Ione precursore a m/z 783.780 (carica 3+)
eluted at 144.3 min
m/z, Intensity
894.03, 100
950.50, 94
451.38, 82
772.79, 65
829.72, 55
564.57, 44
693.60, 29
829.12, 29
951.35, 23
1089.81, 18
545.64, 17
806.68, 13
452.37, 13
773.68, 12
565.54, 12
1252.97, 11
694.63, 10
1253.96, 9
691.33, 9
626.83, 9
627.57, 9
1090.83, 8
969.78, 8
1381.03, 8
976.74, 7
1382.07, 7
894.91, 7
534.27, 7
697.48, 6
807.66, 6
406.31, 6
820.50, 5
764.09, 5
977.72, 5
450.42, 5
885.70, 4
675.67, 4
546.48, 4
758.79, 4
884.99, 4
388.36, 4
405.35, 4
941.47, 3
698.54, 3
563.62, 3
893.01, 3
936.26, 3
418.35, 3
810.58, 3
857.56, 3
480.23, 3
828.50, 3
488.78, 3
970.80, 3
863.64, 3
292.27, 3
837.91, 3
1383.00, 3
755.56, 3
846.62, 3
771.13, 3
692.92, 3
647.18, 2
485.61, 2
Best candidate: [TMTpro]-IEDNSLLYQYLEIK[TMTpro]
Confidence in the match: 0.99
Not ruled out: none close
Mods: a TMTpro tag on the N-terminus and a TMTpro tag on K14; Share of listed intensity explained: 63%; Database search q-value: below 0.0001; Source protein: Glomulin (GLMN, Q92990); Residues: 346-359; Protein's organism: Homo sapiens; Measured neutral mass: 2348.318 Da
Fragment matches: 451.38: y1, 564.57: y2, 693.60: y3, 806.68: y4, 969.78: y5, 485.61: y5²⁺, 418.35: b1, 863.64: b5, 976.74: b6, 1089.81: b7, 545.64: b7²⁺, 1252.97: b8, 626.83: b8²⁺, 1381.03: b9, 691.33: b9²⁺, 772.79: b10²⁺, 829.12: b11²⁺, 950.50: b13²⁺, 675.67: y3-H2O, 846.62: b5-NH3, 452.37: y1 isotope, 565.54: y2 isotope, 694.63: y3 isotope, 807.66: y4 isotope, 970.80: y5 isotope, 977.72: b6 isotope, 1090.83: b7 isotope, 1253.96: b8 isotope, 1382.07: b9 isotope

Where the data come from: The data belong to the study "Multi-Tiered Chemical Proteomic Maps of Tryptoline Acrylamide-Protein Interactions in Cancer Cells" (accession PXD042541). Taxon: Homo sapiens. Experimental condition: strain: Ramos; material: cells. Proteolysis: trypsin. Tandem mass spectra were obtained by CID. Fragment tolerance: 0.5 m/z.